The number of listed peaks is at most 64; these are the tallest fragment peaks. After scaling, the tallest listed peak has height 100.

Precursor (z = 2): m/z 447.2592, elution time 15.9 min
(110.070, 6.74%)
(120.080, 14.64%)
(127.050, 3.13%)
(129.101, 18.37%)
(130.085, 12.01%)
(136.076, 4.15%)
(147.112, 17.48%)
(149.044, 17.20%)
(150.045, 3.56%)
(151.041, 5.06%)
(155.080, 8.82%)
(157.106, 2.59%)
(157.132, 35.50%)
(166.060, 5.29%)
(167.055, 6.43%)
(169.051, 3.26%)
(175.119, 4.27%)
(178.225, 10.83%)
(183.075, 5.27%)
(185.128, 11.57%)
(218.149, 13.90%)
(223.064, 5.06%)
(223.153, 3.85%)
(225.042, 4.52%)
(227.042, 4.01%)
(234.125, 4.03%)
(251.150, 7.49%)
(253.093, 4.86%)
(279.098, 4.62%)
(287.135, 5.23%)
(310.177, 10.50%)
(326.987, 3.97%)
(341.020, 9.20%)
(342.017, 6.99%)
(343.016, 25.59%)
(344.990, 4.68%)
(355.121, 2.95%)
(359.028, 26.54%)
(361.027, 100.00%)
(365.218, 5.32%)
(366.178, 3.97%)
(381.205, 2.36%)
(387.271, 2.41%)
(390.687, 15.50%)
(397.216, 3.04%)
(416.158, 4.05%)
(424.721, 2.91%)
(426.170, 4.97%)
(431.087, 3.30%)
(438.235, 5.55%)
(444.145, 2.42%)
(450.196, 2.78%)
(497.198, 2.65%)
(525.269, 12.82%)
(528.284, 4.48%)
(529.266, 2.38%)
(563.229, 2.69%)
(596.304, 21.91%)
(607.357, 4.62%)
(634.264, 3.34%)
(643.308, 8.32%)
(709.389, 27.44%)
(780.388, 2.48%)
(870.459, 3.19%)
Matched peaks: 157.13 a2, 709.39 y7, 596.30 y6, 129.10 y1-H2O, 147.11 y1, 525.27 y5, 130.09 y1-NH3, 185.13 b2, 310.18 y2, 438.24 y4, 287.14 internal ASGA, 136.08 imm. Y
Call: AIIASGAYK
Match probability: 0.99
Mods: none
Error: +2.3 ppm
Share of listed intensity explained: 30%
Protein: Uncharacterized protein (I4F81_010172, A0ACC3CBV5)
Measured neutral mass: 892.504 Da

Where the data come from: Species of origin: Pyropia haitanensis. The study asks how the intertidal red alga Neoporphyra haitanensis responds at the protein level to desiccation and rehydration cycling. Thalli were air-dried to set relative water contents and then rehydrated. These runs compare fully hydrated thalli with thalli dried to 5% relative water content, using label-free proteomics. Recorded for this sample: material: thalli; treatment: desiccation to 5% relative water content. enzyme=trypsin. Acquisition details: instrument Orbitrap Fusion Lumos, fragmentation HCD.